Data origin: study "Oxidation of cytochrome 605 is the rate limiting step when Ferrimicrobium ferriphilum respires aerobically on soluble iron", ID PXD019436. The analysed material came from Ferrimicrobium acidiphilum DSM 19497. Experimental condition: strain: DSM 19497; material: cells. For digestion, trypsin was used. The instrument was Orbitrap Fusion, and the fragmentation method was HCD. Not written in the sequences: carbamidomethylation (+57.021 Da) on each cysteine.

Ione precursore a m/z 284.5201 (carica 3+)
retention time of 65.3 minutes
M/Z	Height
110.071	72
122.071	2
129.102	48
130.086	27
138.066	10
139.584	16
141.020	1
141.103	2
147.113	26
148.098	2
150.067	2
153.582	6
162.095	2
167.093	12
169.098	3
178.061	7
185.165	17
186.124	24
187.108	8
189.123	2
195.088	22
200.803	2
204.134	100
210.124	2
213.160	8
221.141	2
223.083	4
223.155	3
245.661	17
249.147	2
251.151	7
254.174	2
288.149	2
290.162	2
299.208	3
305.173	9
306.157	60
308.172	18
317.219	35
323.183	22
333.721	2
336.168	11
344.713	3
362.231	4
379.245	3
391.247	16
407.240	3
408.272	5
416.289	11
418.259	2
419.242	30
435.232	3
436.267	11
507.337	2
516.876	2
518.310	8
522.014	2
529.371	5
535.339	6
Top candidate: KGHLVIGK (confidence 99%)
Modifications: none
Explained intensity: 85%
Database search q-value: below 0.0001
From protein: Thioredoxin (trxA2, A0A0D8FT52)
Location: 51-58
Neutral mass: 850.538 Da
Assignments: 147.113 -> y1, 204.134 -> y2, 317.219 -> y3, 416.289 -> y4, 529.371 -> y5, 333.721 -> y6++, 362.231 -> y7++, 186.124 -> b2, 323.183 -> b3, 162.095 -> b3++, 436.267 -> b4, 535.339 -> b5, 129.102 -> y1-H2O, 130.086 -> y1-NH3, 187.108 -> y2-NH3, 299.208 -> y3-H2O, 169.098 -> b2-NH3, 305.173 -> b3-H2O, 306.157 -> b3-NH3, 153.582 -> b3-NH3++, 418.259 -> b4-H2O, 419.242 -> b4-NH3, 210.124 -> b4-NH3++, 518.310 -> b5-NH3, 344.713 -> b7-NH3++, 408.272 -> a4, 507.337 -> a5, 167.093 -> internal GH-CO, 185.165 -> internal LV-CO, 195.088 -> internal GH, 213.160 -> internal LV, 223.155 -> internal HL-CO, 251.151 -> internal HL, 308.172 -> internal GHL, 407.240 -> internal GHLV, 110.071 -> imm(H)